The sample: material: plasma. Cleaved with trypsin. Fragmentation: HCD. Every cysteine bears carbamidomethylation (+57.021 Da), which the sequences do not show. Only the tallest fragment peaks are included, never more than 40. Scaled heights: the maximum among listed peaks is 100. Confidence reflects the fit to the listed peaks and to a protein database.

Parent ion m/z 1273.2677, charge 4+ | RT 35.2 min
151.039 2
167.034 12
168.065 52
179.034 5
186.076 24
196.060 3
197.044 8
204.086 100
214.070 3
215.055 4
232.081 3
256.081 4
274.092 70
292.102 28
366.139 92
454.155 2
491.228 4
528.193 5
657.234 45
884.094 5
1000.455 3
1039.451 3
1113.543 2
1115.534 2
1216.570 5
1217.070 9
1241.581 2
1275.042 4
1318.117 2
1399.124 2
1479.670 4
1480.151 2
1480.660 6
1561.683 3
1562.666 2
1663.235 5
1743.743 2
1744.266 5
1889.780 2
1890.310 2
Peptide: none found